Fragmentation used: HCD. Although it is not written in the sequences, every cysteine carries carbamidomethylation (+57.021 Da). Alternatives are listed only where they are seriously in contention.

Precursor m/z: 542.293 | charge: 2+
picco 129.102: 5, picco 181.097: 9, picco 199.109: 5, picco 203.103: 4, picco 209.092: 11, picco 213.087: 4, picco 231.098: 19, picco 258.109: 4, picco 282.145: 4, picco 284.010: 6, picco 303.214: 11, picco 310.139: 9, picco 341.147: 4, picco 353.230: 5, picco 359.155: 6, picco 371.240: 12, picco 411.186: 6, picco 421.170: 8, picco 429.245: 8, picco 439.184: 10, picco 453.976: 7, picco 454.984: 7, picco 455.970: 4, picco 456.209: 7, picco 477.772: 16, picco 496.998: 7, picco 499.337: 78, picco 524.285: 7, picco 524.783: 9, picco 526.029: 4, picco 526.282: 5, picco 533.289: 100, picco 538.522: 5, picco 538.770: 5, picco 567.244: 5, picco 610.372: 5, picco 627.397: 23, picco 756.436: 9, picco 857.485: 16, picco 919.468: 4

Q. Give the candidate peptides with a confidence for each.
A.
1. EPTEQPVRK - almost certain

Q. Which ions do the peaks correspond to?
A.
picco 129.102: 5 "y1-H2O", picco 181.097: 9 "unassigned", picco 199.109: 5 "a2", picco 203.103: 4 "internal TE-CO", picco 209.092: 11 "b2-H2O", picco 213.087: 4 "internal TE-H2O", picco 231.098: 19 "internal TE", picco 258.109: 4 "internal EQ", picco 282.145: 4 "unassigned", picco 284.010: 6 "unassigned", picco 303.214: 11 "y2", picco 310.139: 9 "b3-H2O", picco 341.147: 4 "internal TEQ-H2O", picco 353.230: 5 "internal PVR", picco 359.155: 6 "internal TEQ", picco 371.240: 12 "unassigned", picco 411.186: 6 "unassigned", picco 421.170: 8 "unassigned", picco 429.245: 8 "y7^2", picco 439.184: 10 "b4-H2O", picco 453.976: 7 "unassigned", picco 454.984: 7 "unassigned", picco 455.970: 4 "unassigned", picco 456.209: 7 "internal PTEQ", picco 477.772: 16 "y8^2", picco 496.998: 7 "unassigned", picco 499.337: 78 "y4", picco 524.285: 7 "unassigned", picco 524.783: 9 "unassigned", picco 526.029: 4 "unassigned", picco 526.282: 5 "unassigned", picco 533.289: 100 "precursor-H2O^2", picco 538.522: 5 "unassigned", picco 538.770: 5 "unassigned", picco 567.244: 5 "b5-H2O", picco 610.372: 5 "y5-NH3", picco 627.397: 23 "y5", picco 756.436: 9 "y6", picco 857.485: 16 "y7", picco 919.468: 4 "b8-H2O"

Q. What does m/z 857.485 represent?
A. What appears at m/z 857.485 is y7, namely the last 7 residues (TEQPVRK), charge 1+.